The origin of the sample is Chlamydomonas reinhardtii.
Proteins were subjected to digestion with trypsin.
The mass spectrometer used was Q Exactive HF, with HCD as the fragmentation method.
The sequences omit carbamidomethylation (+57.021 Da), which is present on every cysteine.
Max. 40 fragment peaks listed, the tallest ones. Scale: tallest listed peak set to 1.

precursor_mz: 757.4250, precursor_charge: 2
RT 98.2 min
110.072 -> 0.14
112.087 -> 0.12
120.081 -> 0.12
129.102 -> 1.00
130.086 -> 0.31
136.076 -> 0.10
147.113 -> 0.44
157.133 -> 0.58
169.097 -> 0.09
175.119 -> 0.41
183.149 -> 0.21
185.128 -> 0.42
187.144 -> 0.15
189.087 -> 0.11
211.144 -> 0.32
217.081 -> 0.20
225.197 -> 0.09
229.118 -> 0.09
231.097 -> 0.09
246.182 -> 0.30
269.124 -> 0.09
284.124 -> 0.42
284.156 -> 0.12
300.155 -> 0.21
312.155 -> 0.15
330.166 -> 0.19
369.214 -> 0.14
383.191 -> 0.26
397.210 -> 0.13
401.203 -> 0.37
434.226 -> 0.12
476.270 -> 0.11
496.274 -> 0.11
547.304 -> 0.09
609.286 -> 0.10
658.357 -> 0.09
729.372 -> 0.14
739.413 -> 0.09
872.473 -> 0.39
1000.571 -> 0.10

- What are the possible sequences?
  {"ALDTLKPADITEVK": "99%"}

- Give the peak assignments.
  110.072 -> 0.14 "none"
112.087 -> 0.12 "none"
120.081 -> 0.12 "none"
129.102 -> 1.00 "y1-H2O+"
130.086 -> 0.31 "y1-NH3+"
136.076 -> 0.10 "none"
147.113 -> 0.44 "y1+"
157.133 -> 0.58 "a2+"
169.097 -> 0.09 "int PA"
175.119 -> 0.41 "none"
183.149 -> 0.21 "none"
185.128 -> 0.42 "b2+"
187.144 -> 0.15 "none"
189.087 -> 0.11 "int DT-CO"
211.144 -> 0.32 "none"
217.081 -> 0.20 "int DT"
225.197 -> 0.09 "none"
229.118 -> 0.09 "int LD"
231.097 -> 0.09 "int TE"
246.182 -> 0.30 "y2+"
269.124 -> 0.09 "none"
284.124 -> 0.42 "int PAD"
284.156 -> 0.12 "none"
300.155 -> 0.21 "b3+"
312.155 -> 0.15 "int LDT-H2O"
330.166 -> 0.19 "int LDT"
369.214 -> 0.14 "none"
383.191 -> 0.26 "b4-H2O+"
397.210 -> 0.13 "int PADI"
401.203 -> 0.37 "b4+"
434.226 -> 0.12 "none"
476.270 -> 0.11 "y4+"
496.274 -> 0.11 "b5-H2O+"
547.304 -> 0.09 "none"
609.286 -> 0.10 "none"
658.357 -> 0.09 "none"
729.372 -> 0.14 "none"
739.413 -> 0.09 "none"
872.473 -> 0.39 "y8+"
1000.571 -> 0.10 "y9+"

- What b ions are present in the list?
  b2, b3 and b4.

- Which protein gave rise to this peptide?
  Dynein axonemal heavy chain 7 (CHLRE_02g141606v5, A0A2K3E486), residues 2809 to 2822 (shared; other genes: 1).

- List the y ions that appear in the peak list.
  y1, y2, y4, y8 and y9.

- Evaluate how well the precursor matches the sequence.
  Since the calculated m/z is 757.4272, the error works out to -3.0 ppm.